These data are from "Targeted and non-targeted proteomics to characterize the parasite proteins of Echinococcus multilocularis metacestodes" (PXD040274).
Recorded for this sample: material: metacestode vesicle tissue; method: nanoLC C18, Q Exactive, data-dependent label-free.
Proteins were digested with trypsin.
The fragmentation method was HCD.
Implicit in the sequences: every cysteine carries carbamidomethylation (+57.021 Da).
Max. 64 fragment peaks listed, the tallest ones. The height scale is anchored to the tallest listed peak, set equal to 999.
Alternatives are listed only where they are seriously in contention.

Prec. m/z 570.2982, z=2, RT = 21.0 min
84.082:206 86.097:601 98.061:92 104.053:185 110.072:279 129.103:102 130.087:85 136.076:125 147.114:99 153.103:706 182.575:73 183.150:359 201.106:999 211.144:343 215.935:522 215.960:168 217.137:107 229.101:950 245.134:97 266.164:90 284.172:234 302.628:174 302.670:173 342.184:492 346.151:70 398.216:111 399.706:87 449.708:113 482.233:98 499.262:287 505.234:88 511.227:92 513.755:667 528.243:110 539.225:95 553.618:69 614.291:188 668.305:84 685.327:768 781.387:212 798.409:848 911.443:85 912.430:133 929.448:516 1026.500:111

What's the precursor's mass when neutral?
With 1.00728 as the proton mass, (m/z − 1.00728) × 2 = 1138.582 Da.

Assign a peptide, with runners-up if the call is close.
IPMLADTNHK [99%]

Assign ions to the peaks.
147.11 [y1] | 284.17 [y2] | 398.22 [y3] | 499.26 [y4] | 614.29 [y5] | 685.33 [y6] | 798.41 [y7] | 399.71 [y7^2] | 929.45 [y8] | 1026.50 [y9] | 513.76 [y9^2] | 211.14 [b2] | 342.18 [b3] | 129.10 [y1-H2O] | 130.09 [y1-NH3] | 482.23 [y4-NH3] | 668.31 [y6-NH3] | 781.39 [y7-NH3] | 911.44 [y8-H2O] | 912.43 [y8-NH3] | 505.23 [y9-NH3^2] | 183.15 [a2] | 201.11 [internal PM-CO] | 217.14 [internal ML-CO] | 229.10 [internal PM] | 245.13 [internal ML] | 84.08 [imm K-NH3] | 86.10 [imm L/I] | 104.05 [imm M] | 110.07 [imm H]

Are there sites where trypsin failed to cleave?
No.

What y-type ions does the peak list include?
y1, y2, y3, y4, y5, y6, y7, y8 and y9.

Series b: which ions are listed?
b2 and b3.

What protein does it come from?
Thioredoxin peroxidase (EmTRX, Q86M52), residues 98 to 107; it is shared, with other genes numbering 1.